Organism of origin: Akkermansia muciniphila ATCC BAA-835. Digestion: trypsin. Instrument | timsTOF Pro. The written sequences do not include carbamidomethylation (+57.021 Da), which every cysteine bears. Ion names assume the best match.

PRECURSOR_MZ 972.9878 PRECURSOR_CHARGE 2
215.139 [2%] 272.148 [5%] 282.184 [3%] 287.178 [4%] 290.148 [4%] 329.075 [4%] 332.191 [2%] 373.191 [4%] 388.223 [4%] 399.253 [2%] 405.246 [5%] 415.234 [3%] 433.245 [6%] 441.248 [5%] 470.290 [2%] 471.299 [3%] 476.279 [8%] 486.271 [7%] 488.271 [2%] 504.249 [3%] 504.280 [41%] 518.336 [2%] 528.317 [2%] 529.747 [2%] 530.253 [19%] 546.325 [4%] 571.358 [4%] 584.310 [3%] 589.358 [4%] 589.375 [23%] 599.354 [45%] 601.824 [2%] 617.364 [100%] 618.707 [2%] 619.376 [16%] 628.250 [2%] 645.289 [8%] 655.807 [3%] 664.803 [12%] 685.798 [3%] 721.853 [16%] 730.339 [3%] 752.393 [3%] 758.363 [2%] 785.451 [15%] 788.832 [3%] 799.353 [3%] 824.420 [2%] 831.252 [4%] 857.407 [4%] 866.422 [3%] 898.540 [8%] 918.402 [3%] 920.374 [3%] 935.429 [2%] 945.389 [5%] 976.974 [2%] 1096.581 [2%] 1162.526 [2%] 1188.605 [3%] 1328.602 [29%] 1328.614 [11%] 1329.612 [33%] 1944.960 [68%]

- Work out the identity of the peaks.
  530.25	y4
645.29	y5 +D
758.36	y6 +I
918.40	y7 +C
1328.61	y11
664.80	y11++
215.14	b2 +TL
433.25	b4 +AF
504.28	b5 +A
617.36	b6 +I
785.45	b8 +PA
898.54	b9 +L
628.25	y5-NH3
655.81	y11-H2O++
857.41	y15-NH3++
415.23	b4-H2O
486.27	b5-H2O
599.35	b6-H2O
405.25	a4
1944.96	p
290.15	internal AFA

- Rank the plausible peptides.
  TLAFAIPALECIDPEER (prob. 99%)

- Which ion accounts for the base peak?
  The ion b6 gives the peak at m/z 617.364; it corresponds to the first 6 residues (TLAFAI), charge 1+.